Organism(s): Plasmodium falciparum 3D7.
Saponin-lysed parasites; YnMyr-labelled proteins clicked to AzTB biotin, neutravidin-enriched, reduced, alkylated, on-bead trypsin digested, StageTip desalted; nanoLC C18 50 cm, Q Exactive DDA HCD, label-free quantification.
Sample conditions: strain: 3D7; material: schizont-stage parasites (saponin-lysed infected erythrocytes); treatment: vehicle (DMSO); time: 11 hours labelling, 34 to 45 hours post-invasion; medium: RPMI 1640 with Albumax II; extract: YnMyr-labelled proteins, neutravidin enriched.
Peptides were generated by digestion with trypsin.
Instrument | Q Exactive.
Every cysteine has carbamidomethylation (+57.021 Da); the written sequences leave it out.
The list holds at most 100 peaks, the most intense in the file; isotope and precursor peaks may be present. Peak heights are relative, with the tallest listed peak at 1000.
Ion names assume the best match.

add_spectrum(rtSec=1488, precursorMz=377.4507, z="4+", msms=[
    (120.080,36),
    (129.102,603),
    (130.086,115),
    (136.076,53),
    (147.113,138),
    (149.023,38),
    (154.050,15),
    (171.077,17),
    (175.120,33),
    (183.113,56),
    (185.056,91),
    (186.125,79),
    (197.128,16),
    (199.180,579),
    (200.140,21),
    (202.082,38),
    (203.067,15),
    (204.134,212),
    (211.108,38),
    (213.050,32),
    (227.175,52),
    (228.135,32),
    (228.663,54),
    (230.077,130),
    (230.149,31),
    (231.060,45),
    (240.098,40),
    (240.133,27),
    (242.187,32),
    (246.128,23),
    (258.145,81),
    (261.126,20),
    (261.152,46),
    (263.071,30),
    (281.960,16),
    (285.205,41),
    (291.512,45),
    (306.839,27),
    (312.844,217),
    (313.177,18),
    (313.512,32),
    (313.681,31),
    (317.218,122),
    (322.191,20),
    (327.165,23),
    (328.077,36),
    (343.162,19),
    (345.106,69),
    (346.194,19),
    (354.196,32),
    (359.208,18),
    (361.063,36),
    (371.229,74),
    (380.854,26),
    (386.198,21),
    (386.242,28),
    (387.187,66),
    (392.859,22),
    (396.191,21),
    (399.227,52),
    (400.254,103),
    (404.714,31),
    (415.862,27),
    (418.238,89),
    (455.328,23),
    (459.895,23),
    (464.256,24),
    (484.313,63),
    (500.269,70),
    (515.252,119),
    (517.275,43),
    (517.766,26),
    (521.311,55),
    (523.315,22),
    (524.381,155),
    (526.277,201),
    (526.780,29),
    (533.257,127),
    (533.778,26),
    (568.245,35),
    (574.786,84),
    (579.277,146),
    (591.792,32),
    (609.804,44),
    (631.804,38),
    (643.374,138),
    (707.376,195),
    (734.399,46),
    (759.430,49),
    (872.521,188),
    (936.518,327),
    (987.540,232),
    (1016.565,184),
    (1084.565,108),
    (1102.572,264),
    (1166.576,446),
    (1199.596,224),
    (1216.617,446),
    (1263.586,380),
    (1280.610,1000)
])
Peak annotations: [(129.10, "y1-H2O"), (130.09, "y1-NH3"), (147.11, "y1"), (186.13, "y2-H2O"), (199.18, "a2"), (200.14, "IN-CO internal"), (202.08, "ND-CO internal"), (203.07, "DD-CO internal"), (204.13, "y2"), (227.18, "b2"), (228.14, "IN internal"), (230.08, "ND internal"), (230.15, "TK internal"), (231.06, "DD internal"), (261.13, "M[+15.9949]L internal"), (263.07, "DM[+15.9949] internal"), (312.84, "y8+++"), (313.18, "y8+++ iso1"), (317.22, "y3"), (343.16, "IND internal"), (345.11, "NDD internal"), (386.24, "y7-CH4SO++"), (400.25, "y4-CH4SO"), (418.24, "y7++"), (464.26, "y4"), (517.28, "y9-H2O++"), (517.77, "y9-NH3++"), (526.28, "y9++"), (526.78, "y9++ iso1"), (574.79, "y10-H2O++"), (579.28, "y5"), (631.80, "y11-H2O++"), (643.37, "y6-CH4SO"), (707.38, "y6"), (872.52, "y8-CH4SO"), (936.52, "y8"), (1102.57, "y10-CH4SO"), (1166.58, "y10"), (1216.62, "y11-CH4SO"), (1263.59, "y11-NH3"), (1280.61, "y11")]
Possible identities: {"LINDDTKKDM[+15.9949]LGK": "99%"}
Elemental formula: C63H111N17O23S | Backbone bonds with an ion: 11 of 12